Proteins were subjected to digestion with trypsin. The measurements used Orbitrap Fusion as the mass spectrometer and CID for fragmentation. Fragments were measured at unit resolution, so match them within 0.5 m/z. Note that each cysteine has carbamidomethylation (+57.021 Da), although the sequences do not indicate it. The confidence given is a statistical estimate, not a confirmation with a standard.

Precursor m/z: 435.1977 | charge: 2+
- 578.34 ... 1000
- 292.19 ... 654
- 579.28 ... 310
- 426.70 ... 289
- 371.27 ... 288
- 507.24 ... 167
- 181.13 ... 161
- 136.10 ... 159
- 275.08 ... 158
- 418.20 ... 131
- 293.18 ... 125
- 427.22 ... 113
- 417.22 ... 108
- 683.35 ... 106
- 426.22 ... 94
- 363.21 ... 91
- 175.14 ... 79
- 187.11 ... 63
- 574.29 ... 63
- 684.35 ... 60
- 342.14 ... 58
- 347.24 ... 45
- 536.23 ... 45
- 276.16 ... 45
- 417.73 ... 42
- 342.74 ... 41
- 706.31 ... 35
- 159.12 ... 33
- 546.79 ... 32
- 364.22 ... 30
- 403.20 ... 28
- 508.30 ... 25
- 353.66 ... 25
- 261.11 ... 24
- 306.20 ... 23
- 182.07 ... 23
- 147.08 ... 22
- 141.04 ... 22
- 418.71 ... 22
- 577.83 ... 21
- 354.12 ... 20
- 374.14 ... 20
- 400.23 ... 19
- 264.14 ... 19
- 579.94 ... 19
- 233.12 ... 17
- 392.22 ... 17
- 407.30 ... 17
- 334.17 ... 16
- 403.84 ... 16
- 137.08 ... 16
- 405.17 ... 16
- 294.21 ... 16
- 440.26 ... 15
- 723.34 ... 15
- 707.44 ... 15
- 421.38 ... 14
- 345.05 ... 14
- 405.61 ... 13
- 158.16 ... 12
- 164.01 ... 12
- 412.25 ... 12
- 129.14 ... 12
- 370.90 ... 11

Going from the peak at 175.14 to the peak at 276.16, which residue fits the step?
The peaks are 101.02 apart, matching threonine (T) with residue mass 101.05.

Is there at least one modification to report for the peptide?
No, nothing to report.

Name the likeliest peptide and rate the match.
YQACATR
How sure: 0.99
Next best: none found

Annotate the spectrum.
mz,ion
578.34,y5+
292.19,b2+
579.28,y5+ 13C
507.24,y4+
275.08,b2-NH3+
426.22,parent-H2O++
363.21,b3+
175.14,y1+
347.24,y3+
276.16,y2+
706.31,y6+
364.22,b3+ 13C
508.30,y4+ 13C
353.66,y6++
707.44,y6+ 13C

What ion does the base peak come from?
Peak m/z 578.34 -> y5+: the last 5 residues (ACATR), charge 1+.

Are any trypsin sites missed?
None were missed.

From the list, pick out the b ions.
b2 and b3.

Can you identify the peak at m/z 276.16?
Peak m/z 276.16 -> y2+: the last 2 residues (TR), charge 1+.